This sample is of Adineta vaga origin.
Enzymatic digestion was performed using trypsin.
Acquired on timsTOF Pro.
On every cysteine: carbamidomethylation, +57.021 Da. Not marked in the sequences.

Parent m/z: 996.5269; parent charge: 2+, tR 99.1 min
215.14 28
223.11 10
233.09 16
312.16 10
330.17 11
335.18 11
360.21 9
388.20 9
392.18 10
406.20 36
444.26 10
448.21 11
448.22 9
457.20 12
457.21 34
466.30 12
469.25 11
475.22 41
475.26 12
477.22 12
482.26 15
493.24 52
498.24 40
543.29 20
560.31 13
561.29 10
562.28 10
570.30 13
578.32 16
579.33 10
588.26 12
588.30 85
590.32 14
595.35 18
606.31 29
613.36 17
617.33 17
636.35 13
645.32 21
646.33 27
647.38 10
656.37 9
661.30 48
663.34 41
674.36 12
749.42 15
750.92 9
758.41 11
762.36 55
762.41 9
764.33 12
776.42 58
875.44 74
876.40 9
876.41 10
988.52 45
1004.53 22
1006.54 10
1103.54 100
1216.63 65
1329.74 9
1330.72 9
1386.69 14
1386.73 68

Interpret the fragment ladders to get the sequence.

The neutral mass calculated from the precursor m/z 996.5269 and charge 2+ is 1991.039 Da.

In the y series, reading runs from the C-terminus and begins at water plus a proton (19.018):
y? 335.18: +316.16 = a gap that this step does not resolve
y? 498.24: +163.06 = Y
y? 661.30: +163.06 = Y
y? 762.36: +101.06 = T
y? 875.44: +113.08 = L/I
y? 988.52: +113.08 = L/I
y? 1103.54: +115.02 = D
y? 1216.63: +113.09 = L/I
y? 1386.73: +170.10 = a gap that fits A + V, or G + L/I (order open)
The whole peptide (MH+) lies 605.32 above the last y ion, matching a gap that this step does not resolve

b series, N-terminal end first, starting from the mass of a proton (1.007):
b? 406.20: +405.19 = a gap that this step does not resolve
b? 493.24: +87.04 = S
b? 606.31: +113.07 = L/I
b? 663.34: +57.03 = G
b? 776.42: +113.08 = L/I
b? 1004.53: +228.11 = a gap that fits D + L/I, or E + V, or M + P (order open)

So far the sequence reads [gap 405.19]SLGLLDLLTYY[gap 316.16], with masses in place of the unread parts. Read L as L or I.

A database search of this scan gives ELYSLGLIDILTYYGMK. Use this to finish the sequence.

405.19 Da is ELY, whose residues add up to 405.190.
316.16 Da is GMK, whose residues add up to 316.157.
Total: 1991.033 Da calculated, 1991.039 Da from the precursor.

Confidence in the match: firm
Peak annotations:
- 335.18: y3
- 498.24: y4
- 661.30: y5
- 762.36: y6
- 875.44: y7
- 988.52: y8
- 1103.54: y9
- 1216.63: y10
- 1329.74: y11
- 1386.73: y12
- 406.20: b3
- 493.24: b4
- 606.31: b5
- 663.34: b6
- 776.42: b7
- 1004.53: b9
- 656.37: y11-H2O++
- 475.22: b4-H2O
- 588.30: b5-H2O
- 645.32: b6-H2O
- 758.41: b7-H2O
- 215.14: a2
- 578.32: a5